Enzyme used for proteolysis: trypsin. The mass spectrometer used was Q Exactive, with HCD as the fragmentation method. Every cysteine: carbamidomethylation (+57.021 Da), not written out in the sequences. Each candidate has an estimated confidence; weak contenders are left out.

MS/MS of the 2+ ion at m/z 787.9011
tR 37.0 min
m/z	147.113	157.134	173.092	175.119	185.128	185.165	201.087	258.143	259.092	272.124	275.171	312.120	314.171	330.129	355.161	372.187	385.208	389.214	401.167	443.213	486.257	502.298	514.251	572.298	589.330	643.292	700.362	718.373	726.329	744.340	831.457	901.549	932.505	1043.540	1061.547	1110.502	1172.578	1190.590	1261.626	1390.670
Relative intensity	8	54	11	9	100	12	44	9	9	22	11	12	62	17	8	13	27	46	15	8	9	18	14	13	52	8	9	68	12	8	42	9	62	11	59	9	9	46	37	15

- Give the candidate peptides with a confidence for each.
  LAEAEETIESLNQK
Confidence in the match: secure, 99%

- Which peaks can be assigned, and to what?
  147.11	y1
157.13	a2
173.09	internal AE-CO
185.13	b2
201.09	internal AE
258.14	y2-NH3
259.09	internal EE
272.12	internal AEA
275.17	y2
312.12	internal EAE-H2O
314.17	b3
330.13	internal EAE
372.19	y3-NH3
385.21	b4
389.21	y3
401.17	internal AEAE
486.26	a5
502.30	y4
514.25	b5
572.30	y5-NH3
589.33	y5
643.29	b6
700.36	y6-H2O
718.37	y6
726.33	b7-H2O
744.34	b7
831.46	y7
932.51	y8
1043.54	y9-H2O
1061.55	y9
1172.58	y10-H2O
1190.59	y10
1261.63	y11
1390.67	y12